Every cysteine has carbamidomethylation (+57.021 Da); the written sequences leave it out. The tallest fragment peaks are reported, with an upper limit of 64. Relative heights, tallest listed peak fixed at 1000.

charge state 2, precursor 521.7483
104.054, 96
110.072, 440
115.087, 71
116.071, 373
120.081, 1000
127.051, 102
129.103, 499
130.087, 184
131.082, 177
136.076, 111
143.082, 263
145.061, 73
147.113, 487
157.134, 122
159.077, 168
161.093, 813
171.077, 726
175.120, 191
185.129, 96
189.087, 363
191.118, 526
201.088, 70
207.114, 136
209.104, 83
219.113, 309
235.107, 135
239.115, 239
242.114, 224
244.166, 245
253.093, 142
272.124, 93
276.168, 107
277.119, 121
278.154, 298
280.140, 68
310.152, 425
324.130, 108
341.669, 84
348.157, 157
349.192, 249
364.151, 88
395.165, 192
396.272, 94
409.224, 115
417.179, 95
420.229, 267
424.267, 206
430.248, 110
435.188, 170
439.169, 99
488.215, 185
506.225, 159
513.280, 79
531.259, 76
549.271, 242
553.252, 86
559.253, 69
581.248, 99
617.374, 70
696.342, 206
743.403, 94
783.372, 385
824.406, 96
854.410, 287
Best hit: TSASFEAAMK
Confidence: 99%
Modified residues: none; Formula: C44H71N11O16S; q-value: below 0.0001; Species: Neurospora crassa; Order not fixed by the main ion series: T1-S2
Peaks accounted for: y(1) = 147.113, y(2) = 278.154, y(3) = 349.192, y(4) = 420.229, y(5) = 549.271, y(6) = 696.342, y(7) = 783.372, y(8) = 854.410, b(2) = 189.087, y(1)-H2O = 129.103, y(1)-NH3 = 130.087, y(5)-H2O = 531.259, b(2)-H2O = 171.077, b(3)-H2O = 242.114, a(2) = 161.093, internal AA-CO = 115.087, internal SA-CO = 131.082, internal AA = 143.082, internal SA = 159.077, internal EA = 201.088, internal SF-CO = 207.114, internal SF = 235.107, internal EAA = 272.124, internal FE = 277.119, internal FEA = 348.157, internal SFE = 364.151, internal ASFE = 435.188, imm. M = 104.054, imm. F = 120.081

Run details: This one is from Neurospora crassa. Experimental condition: strain: FGSC 2489; genotype: wild type; medium: Vogel's salts, pre-grown on 2% sucrose; treatment: cellobiose; dose: 0.5%; time: 2 minute. The digestion used trypsin. The instrument in this experiment was Q Exactive.